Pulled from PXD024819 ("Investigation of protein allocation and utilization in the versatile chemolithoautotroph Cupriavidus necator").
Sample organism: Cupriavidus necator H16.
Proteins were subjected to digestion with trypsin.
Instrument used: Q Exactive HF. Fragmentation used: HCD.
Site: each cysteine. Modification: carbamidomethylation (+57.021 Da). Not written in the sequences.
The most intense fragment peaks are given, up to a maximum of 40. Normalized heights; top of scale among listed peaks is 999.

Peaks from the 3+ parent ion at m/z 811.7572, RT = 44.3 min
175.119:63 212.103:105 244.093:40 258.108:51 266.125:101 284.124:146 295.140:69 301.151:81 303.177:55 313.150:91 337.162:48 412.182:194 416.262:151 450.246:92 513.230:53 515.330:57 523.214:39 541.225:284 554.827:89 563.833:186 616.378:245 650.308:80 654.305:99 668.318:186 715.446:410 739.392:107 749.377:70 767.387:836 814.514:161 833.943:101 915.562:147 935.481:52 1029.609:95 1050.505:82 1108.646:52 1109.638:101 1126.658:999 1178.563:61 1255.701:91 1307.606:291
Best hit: HQAISMVPADQEPNTVVTVLQR (very strong, 99%)
Elemental formula: C104H173N31O34S
Calculated monoisotopic mass: 2432.2482 Da
Error: +0.6 ppm
Backbone bonds with an ion: 18 of 21
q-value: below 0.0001
Protein: Protein GrpE (grpE, Q0KCJ3)
Protein positions: 145-166
Measured neutral mass: 2432.250 Da
Peak identities: 175.119 (y1), 212.103 (internal PN), 244.093 (internal DQ), 258.108 (internal QE), 266.125 (b2), 284.124 (internal PAD), 295.140 (internal PNT-H2O), 303.177 (y2), 313.150 (internal PNT), 337.162 (b3), 412.182 (internal PADQ), 416.262 (y3), 450.246 (b4), 515.330 (y4), 541.225 (internal PADQE), 554.827 (y10-H2O^2), 563.833 (y10^2), 616.378 (y5), 650.308 (b6-H2O), 654.305 (b12^2), 668.318 (b6), 715.446 (y6), 739.392 (a7), 749.377 (b7-H2O), 767.387 (b7), 814.514 (y7), 833.943 (y15^2), 915.562 (y8), 935.481 (b9), 1029.609 (y9), 1050.505 (b10), 1108.646 (y10-H2O), 1109.638 (y10-NH3), 1126.658 (y10), 1178.563 (b11), 1255.701 (y11), 1307.606 (b12)